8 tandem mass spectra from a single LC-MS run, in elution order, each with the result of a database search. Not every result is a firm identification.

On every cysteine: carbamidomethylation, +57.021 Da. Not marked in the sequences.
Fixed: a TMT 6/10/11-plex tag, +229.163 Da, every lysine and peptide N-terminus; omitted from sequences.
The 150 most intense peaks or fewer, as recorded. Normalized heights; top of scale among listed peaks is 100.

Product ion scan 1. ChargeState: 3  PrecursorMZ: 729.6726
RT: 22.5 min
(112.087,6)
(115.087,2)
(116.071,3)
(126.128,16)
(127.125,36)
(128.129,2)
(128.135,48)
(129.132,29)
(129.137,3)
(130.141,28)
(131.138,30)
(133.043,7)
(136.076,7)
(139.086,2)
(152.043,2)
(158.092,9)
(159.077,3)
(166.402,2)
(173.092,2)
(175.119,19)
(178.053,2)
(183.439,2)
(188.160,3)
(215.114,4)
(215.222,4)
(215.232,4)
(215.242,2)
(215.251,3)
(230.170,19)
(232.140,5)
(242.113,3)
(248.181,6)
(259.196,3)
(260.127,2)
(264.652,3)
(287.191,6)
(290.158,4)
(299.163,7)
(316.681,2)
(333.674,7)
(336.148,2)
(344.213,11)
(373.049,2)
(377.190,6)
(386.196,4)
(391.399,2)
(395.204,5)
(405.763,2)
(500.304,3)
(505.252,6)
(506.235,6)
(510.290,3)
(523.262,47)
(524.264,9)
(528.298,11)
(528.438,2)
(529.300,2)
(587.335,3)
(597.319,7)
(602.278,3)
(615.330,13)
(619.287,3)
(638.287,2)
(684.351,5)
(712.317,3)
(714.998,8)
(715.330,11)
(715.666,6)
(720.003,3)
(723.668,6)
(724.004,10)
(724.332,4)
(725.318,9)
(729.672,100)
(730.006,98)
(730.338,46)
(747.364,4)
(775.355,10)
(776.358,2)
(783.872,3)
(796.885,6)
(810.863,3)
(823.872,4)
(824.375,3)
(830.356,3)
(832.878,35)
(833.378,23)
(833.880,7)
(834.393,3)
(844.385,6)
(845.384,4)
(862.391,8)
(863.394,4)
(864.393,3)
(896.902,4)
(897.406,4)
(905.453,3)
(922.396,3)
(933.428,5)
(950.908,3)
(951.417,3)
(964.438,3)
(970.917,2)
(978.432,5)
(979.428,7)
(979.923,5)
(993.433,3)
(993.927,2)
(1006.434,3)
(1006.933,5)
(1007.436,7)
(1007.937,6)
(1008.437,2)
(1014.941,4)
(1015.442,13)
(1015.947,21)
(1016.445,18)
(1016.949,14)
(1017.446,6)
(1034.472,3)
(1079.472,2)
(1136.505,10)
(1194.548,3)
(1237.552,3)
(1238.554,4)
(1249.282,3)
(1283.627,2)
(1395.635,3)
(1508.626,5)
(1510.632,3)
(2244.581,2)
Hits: unknown
Observed mass: 2185.996 Da

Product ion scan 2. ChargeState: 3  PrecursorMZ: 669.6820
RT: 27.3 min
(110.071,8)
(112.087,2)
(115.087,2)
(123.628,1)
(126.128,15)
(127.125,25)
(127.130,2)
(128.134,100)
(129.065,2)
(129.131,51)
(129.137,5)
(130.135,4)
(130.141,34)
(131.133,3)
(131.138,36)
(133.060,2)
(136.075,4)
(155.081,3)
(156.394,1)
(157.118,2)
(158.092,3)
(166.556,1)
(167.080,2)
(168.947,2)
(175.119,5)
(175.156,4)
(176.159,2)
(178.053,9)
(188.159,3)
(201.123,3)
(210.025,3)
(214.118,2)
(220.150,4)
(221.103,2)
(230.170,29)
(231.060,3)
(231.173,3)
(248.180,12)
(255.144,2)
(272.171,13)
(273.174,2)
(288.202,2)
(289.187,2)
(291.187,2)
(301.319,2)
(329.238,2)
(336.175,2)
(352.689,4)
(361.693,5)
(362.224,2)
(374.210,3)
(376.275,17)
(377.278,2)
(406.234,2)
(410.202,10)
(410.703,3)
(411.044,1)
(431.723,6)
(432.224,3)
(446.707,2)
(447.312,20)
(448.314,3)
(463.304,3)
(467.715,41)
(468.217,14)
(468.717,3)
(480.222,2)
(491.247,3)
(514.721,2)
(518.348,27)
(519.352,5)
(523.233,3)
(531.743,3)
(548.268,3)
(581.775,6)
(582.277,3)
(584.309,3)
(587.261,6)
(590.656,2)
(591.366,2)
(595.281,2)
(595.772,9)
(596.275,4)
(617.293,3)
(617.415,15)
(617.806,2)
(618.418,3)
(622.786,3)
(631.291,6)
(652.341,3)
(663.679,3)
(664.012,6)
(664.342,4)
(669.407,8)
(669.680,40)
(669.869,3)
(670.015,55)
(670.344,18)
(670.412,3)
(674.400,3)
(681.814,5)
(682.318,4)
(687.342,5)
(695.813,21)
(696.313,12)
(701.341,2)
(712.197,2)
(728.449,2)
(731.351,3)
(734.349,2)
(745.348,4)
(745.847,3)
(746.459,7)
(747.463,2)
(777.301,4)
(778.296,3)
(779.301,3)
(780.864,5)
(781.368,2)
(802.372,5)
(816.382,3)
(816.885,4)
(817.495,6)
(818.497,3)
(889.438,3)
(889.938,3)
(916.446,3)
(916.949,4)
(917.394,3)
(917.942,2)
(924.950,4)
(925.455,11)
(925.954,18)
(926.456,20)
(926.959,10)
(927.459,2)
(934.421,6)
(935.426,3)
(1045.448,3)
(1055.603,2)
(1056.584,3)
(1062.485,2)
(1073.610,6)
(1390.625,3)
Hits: not identified
Observed mass: 2006.024 Da

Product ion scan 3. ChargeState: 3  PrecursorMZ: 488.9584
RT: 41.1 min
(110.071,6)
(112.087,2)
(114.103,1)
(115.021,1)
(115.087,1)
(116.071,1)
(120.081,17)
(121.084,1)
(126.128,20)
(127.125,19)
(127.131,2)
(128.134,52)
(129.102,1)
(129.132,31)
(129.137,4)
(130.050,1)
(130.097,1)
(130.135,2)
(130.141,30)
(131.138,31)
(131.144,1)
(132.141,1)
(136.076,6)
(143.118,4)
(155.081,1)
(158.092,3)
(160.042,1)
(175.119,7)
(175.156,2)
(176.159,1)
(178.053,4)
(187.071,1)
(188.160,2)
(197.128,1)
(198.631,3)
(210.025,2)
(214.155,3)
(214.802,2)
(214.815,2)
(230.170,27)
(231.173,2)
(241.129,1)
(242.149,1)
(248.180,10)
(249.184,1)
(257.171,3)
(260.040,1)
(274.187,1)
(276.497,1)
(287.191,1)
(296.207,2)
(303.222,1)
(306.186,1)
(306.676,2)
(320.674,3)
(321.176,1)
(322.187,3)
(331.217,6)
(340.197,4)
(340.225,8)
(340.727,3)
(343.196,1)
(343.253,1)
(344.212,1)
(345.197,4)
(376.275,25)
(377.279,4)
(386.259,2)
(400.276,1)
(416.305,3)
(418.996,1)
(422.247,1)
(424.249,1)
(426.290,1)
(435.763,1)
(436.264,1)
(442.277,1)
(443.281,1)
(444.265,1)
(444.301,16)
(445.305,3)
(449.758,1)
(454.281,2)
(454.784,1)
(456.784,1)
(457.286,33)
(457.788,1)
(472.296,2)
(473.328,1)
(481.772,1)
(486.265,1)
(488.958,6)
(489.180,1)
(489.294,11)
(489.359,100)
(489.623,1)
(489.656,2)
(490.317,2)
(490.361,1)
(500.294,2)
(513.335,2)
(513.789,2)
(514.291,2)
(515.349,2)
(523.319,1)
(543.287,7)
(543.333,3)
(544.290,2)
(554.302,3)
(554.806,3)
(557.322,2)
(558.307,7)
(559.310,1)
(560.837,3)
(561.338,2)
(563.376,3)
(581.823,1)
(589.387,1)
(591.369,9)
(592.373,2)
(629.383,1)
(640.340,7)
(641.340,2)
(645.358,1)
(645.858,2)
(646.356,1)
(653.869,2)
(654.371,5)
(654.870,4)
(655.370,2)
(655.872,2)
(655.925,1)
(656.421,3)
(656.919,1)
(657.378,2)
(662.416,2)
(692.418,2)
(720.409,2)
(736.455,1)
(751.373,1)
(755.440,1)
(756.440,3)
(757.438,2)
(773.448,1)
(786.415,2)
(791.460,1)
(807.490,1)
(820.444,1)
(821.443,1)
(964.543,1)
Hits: unassigned
Observed mass: 1463.853 Da

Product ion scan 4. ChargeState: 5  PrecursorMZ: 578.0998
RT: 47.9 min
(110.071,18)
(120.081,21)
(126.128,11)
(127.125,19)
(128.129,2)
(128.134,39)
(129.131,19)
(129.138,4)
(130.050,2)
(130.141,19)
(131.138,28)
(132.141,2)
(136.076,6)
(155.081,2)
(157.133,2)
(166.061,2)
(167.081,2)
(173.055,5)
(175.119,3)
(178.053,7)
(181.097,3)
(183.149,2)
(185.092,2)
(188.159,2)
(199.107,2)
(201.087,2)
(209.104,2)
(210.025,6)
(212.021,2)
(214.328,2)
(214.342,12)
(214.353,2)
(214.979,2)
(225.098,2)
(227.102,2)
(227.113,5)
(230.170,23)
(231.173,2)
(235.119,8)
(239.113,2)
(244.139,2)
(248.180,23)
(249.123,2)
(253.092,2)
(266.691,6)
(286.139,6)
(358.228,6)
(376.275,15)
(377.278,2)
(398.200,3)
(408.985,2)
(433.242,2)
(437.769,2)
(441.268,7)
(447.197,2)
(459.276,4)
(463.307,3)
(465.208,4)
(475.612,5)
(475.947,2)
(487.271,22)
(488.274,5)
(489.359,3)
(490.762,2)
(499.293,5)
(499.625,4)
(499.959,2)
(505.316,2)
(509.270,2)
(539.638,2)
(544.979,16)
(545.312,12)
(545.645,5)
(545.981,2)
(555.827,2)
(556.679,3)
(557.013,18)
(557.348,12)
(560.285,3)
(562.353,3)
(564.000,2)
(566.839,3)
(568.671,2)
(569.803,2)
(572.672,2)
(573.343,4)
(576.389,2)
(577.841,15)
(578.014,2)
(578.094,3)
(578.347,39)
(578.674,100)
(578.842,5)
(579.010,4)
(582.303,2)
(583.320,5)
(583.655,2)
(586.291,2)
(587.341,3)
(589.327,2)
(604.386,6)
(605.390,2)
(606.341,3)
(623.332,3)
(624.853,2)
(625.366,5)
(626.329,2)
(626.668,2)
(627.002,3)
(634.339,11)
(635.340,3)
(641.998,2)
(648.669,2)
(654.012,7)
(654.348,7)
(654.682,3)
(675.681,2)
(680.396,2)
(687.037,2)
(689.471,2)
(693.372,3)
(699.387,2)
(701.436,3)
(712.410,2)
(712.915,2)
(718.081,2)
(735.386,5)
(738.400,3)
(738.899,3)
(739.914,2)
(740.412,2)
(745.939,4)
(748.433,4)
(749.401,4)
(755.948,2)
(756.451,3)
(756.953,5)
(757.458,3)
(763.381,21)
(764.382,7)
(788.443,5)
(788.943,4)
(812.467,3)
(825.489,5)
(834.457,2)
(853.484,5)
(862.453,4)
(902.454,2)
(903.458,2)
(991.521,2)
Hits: no reliable match
Observed mass: 2885.463 Da

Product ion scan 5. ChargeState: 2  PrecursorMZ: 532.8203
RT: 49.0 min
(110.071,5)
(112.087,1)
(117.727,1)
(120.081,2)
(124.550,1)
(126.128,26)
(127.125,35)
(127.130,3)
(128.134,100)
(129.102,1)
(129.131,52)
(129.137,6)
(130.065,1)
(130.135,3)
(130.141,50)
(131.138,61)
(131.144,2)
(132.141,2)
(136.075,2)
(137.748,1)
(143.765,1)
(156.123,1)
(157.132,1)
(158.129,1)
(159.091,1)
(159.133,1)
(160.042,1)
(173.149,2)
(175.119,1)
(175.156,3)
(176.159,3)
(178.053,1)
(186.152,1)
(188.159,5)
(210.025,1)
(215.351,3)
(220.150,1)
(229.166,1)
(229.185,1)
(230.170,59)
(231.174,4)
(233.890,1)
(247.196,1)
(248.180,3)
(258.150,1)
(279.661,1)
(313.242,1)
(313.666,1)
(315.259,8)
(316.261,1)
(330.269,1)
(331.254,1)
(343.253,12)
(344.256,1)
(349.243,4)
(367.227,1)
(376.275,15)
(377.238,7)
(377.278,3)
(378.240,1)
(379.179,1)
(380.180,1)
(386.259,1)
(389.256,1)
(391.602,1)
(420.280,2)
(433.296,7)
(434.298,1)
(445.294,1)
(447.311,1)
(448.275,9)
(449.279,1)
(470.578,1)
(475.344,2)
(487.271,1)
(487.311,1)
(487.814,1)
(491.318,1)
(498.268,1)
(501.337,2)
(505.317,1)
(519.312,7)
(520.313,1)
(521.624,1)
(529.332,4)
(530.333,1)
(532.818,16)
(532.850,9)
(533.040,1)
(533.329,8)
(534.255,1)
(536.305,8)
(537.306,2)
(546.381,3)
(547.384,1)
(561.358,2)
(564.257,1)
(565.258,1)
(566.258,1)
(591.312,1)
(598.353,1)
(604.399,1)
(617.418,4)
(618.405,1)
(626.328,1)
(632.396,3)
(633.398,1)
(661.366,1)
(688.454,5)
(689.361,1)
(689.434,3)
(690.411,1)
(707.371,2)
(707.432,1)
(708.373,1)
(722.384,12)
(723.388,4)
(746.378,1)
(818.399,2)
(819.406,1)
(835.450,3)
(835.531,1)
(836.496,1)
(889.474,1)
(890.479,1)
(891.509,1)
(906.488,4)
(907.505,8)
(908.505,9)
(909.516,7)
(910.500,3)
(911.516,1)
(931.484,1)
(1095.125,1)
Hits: no reliable match
Observed mass: 1063.626 Da

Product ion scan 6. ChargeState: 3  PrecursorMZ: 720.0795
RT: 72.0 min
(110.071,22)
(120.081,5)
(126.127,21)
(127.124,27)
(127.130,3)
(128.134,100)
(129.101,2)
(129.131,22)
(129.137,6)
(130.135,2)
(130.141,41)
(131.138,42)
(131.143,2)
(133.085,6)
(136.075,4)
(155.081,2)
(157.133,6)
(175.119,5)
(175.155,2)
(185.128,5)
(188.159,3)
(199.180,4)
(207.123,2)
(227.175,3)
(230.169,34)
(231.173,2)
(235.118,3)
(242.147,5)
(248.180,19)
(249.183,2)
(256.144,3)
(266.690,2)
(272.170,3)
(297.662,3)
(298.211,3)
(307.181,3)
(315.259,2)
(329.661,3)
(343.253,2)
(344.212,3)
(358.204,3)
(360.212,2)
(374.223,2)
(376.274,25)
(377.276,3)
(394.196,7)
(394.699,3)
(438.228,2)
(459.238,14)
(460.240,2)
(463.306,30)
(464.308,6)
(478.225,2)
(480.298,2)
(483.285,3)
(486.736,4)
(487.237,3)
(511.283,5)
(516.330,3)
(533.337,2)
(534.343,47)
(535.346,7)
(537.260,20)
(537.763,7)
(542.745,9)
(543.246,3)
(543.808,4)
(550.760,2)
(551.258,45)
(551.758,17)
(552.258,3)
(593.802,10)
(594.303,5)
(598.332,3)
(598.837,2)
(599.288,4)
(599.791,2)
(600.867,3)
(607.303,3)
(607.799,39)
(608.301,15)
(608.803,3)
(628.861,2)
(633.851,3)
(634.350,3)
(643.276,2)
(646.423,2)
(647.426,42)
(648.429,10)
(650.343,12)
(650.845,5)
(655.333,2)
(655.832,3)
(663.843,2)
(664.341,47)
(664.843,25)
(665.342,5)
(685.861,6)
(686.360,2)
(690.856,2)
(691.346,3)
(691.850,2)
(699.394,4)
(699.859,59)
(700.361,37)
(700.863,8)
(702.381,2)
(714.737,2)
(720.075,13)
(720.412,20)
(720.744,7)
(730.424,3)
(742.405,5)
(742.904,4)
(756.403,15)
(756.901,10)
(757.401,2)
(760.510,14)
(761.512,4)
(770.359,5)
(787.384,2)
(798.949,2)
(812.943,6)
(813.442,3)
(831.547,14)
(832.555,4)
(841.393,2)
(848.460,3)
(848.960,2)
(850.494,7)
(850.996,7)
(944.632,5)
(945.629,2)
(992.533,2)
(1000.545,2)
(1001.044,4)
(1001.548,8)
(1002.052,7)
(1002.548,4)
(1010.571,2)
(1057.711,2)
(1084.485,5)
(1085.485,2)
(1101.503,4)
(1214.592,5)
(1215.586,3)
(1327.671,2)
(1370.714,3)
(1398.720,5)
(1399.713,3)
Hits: no confident match
Observed mass: 2157.217 Da

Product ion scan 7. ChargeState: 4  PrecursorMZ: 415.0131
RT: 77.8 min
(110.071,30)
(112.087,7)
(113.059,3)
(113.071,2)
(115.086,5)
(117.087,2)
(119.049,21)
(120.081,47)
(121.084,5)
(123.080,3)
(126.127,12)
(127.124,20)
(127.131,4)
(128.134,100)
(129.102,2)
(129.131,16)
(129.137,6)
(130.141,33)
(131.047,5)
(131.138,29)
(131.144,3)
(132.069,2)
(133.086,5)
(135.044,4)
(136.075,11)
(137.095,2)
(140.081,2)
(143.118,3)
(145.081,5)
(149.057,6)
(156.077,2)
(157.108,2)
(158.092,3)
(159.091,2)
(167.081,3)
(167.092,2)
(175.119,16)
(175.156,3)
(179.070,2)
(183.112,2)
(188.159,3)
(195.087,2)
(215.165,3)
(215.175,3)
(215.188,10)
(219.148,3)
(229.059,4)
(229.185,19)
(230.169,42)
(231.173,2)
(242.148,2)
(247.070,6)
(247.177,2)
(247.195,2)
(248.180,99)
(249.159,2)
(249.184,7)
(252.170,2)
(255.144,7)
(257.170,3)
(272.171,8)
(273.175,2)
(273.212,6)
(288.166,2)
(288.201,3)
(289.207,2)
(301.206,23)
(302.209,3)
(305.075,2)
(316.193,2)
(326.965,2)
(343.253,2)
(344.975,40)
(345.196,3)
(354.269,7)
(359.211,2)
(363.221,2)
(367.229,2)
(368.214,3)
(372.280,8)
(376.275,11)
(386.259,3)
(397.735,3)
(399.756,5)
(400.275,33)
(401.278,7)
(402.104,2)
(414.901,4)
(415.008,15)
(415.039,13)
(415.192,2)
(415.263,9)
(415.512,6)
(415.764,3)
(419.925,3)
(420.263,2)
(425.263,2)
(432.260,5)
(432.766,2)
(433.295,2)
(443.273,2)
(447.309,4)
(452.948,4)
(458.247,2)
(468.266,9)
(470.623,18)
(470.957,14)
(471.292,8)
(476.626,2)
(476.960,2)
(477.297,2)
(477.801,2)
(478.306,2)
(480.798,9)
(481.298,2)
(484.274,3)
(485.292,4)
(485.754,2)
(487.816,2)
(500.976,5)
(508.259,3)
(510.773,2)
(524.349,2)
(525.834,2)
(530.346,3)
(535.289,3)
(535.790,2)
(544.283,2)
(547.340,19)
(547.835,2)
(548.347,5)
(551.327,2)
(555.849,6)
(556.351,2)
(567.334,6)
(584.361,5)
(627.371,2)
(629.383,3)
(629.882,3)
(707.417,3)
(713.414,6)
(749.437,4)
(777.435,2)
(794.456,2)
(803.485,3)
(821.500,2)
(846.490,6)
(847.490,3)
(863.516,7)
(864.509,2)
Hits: unknown
Observed mass: 1656.023 Da

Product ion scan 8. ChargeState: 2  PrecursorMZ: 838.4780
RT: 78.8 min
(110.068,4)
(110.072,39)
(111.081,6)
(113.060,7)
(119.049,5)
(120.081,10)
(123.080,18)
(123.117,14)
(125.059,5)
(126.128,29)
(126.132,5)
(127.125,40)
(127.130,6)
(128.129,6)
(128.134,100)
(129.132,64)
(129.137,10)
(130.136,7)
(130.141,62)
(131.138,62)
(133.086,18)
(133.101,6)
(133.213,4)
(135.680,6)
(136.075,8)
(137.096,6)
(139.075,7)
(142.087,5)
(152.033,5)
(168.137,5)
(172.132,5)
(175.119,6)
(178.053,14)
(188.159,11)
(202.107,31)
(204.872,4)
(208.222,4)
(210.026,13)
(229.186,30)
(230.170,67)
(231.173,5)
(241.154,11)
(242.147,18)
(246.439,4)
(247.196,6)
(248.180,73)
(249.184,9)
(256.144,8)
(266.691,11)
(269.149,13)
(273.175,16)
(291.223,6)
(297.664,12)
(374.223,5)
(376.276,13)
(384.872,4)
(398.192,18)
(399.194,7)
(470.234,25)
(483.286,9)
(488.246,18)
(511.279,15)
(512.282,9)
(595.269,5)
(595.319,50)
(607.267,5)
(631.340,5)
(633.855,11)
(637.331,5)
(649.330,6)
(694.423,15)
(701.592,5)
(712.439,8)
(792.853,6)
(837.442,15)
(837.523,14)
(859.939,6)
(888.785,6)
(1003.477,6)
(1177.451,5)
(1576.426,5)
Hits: no confident match
Observed mass: 1674.941 Da

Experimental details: Protease for the digest: trypsin.